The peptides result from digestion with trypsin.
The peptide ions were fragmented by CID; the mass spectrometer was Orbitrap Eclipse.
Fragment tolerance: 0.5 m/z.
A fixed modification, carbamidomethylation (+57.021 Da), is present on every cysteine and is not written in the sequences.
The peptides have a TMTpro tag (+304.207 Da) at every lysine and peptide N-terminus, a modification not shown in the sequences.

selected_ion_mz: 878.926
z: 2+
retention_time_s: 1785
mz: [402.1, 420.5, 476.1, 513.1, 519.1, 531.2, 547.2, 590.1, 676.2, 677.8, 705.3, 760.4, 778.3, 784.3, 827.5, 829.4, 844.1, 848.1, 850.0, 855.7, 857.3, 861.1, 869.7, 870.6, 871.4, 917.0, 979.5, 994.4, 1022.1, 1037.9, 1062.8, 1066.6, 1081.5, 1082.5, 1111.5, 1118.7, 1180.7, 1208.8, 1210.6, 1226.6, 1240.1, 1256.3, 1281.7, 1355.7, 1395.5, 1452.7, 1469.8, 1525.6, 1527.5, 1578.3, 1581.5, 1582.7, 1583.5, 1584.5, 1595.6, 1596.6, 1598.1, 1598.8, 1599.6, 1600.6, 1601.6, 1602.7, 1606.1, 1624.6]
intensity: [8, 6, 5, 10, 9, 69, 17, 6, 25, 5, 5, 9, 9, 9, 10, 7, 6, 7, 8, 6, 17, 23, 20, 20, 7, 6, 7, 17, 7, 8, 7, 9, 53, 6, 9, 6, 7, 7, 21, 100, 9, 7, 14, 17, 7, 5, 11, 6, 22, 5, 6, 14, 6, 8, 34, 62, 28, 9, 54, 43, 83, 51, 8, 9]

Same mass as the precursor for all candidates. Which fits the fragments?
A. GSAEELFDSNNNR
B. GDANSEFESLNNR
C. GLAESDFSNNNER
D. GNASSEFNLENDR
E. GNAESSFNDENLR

Answer: E (GNAESSFNDENLR). Matched ions (b and y): 5 for A, 2 for B, 4 for C, 10 for D and 17 for E.

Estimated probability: 99%
Fragment matches: y3 at 402.1, b2 at 476.1, a3 at 519.1, y4 at 531.2, b3 at 547.2, b4 at 676.2, y6 at 760.4, p-H2O²⁺ at 869.7, b7-H2O at 979.5, y8 at 994.4, y9 at 1081.5, y9 iso1 at 1082.5, b8 at 1111.5, y10 at 1210.6, b9 at 1226.6, y11 at 1281.7, b10 at 1355.7, y12 at 1395.5, b11-NH3 at 1452.7, b11 at 1469.8, b12 at 1582.7, b12 iso1 at 1583.5